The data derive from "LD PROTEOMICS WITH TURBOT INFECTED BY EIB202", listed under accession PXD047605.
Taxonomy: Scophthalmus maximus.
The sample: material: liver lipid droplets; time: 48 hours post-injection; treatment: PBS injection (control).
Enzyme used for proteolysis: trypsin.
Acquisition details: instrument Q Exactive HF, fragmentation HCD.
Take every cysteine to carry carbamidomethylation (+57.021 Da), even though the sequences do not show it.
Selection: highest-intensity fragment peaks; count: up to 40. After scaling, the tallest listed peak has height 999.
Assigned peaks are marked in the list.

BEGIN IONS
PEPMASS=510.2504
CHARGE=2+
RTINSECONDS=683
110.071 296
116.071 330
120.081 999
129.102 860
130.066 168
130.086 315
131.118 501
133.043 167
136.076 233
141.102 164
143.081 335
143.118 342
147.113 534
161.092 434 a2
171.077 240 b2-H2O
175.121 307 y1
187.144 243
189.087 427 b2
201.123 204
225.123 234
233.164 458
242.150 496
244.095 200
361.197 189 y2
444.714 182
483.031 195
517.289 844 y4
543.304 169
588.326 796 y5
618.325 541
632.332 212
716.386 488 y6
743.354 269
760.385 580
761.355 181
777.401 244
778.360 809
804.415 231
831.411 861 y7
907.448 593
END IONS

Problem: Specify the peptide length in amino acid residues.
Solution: Residue count: 9.

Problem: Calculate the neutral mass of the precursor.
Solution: 1018.486 Da, calculated as (m/z − 1.00728) × 2.

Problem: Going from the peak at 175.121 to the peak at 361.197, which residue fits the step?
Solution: With a residue mass of 186.079, tryptophan (W) matches the gap of 186.076.

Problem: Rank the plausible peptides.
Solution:
* STDQAGVWR, high

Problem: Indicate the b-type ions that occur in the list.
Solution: b2.

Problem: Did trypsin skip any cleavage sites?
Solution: None were missed.

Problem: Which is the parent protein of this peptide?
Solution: Cytochrome P450 1A (F2P81_004849, A0A6A4TNE0), residues 169 to 177; number of other genes with the same peptide: 3.

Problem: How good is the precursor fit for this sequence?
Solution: Theoretical m/z = 510.2489, thus error = +3.0 ppm.